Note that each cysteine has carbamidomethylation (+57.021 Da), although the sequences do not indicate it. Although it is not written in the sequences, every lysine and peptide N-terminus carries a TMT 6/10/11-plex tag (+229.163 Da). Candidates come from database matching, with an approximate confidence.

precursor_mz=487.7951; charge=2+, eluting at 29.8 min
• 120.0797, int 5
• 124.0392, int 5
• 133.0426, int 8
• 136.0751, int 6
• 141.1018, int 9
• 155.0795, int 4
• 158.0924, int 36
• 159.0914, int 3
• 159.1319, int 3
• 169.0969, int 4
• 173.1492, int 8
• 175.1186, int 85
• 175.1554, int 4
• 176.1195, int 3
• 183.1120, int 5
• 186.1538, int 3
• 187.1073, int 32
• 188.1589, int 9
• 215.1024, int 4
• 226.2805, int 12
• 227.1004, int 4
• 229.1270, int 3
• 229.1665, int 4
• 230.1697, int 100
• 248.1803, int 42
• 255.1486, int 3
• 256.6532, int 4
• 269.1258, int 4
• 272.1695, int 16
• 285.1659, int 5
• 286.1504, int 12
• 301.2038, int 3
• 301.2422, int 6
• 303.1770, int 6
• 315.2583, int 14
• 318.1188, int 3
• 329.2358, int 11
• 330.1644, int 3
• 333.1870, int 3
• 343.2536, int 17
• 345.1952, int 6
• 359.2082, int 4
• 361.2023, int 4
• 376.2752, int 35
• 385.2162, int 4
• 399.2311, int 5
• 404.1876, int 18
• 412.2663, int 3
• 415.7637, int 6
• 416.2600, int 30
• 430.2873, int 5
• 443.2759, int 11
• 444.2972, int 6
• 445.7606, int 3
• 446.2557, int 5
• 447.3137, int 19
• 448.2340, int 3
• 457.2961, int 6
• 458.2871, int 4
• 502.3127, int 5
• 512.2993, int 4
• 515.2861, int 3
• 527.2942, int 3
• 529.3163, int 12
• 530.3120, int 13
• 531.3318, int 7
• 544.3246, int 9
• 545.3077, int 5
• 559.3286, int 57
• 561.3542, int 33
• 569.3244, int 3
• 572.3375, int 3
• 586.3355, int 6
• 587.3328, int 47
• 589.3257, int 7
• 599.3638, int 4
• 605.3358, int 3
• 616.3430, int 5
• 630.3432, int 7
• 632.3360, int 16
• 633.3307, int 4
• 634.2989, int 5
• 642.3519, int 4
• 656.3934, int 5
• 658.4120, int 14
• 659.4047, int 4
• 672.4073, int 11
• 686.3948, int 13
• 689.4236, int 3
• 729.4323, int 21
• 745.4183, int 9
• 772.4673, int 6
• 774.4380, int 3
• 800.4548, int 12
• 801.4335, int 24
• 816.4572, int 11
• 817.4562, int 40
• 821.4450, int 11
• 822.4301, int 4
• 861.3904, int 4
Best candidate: ISELGAR
How sure: 0.98
Modifications: only the fixed ones
Chemical formula: C39[13C]4H76N11[15N]O13
Calculated mass: 973.5759 Da
Explained intensity: 38%
Cleavages seen: 6 of 6
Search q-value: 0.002
Protein: StAR-related lipid transfer protein 3 (STARD3, Q14849)
Location: 438-444
Protein's organism: Homo sapiens
Observed mass: 973.576 Da
Order not shown by the fragments: none
Fragment assignments:
175.1186: y1
303.1770: y3
416.2600: y4
545.3077: y5
632.3360: y6
343.2536: b1
430.2873: b2
559.3286: b3
672.4073: b4
729.4323: b5
158.0924: y1-NH3
229.1270: y2-NH3
285.1659: y3-H2O
286.1504: y3-NH3
399.2311: y4-NH3
527.2942: y5-H2O
315.2583: a1
531.3318: a3
330.1644: internal SEL
230.1697: intact tag

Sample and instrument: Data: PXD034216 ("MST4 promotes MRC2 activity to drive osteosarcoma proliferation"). The sample under study is from Homo sapiens. Sample details: strain: SaOS-2; material: osteosarcoma cells; tmt mix: MST4 overexpression and empty vector control, three replicates each. Cleavage enzyme: trypsin. MS instrument: Orbitrap Fusion | fragmentation: HCD.